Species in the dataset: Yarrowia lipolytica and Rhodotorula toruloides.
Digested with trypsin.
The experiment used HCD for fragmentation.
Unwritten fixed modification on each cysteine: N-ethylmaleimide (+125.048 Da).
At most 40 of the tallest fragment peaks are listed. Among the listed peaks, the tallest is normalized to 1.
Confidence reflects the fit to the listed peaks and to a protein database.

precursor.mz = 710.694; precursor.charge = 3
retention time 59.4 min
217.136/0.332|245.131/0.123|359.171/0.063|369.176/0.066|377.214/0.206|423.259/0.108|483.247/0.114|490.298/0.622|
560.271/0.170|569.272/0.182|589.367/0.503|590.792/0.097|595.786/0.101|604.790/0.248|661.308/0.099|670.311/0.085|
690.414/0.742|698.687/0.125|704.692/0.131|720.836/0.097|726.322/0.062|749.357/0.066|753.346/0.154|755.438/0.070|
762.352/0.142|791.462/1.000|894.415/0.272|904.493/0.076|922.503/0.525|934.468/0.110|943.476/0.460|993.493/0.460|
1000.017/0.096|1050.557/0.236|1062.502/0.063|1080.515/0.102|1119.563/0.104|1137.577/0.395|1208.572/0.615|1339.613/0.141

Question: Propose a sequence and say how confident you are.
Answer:
  MLTADHGPAVSGAMTTVITTR	high, 99%

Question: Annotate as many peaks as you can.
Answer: 217.14 (a_2) | 245.13 (b_2) | 377.21 (y_3) | 490.30 (y_4) | 560.27 (b_12-H2O^2) | 569.27 (b_12^2) | 589.37 (y_5) | 595.79 (b_13-H2O^2) | 604.79 (b_13^2) | 661.31 (b_14-H2O^2) | 670.31 (b_14^2) | 690.41 (y_6) | 704.69 (precursor-H2O^3) | 720.84 (b_15^2) | 726.32 (b_7) | 762.35 (b_16-H2O^2) | 791.46 (y_7) | 894.42 (b_9) | 904.49 (y_8-H2O) | 922.50 (y_8) | 934.47 (y_19-H2O^2) | 943.48 (y_19^2) | 1000.02 (y_20^2) | 1050.56 (y_10) | 1062.50 (b_11-H2O) | 1080.52 (b_11) | 1208.57 (b_13) | 1339.61 (b_14)

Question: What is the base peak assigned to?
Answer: m/z 791.462 is identified as y_7, representing the last 7 residues (TTVITTR), charge 1+.

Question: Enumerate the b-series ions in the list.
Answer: b2, b7, b9, b11, b12, b13, b14 and b15.

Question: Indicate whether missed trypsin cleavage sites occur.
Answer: No missed cleavages.

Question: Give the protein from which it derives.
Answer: ATP citrate synthase (Rt10032_c10g4086, A0A511KI61, Rhodotorula toruloides), residues 960 to 980 (other genes whose proteins hold it: 3).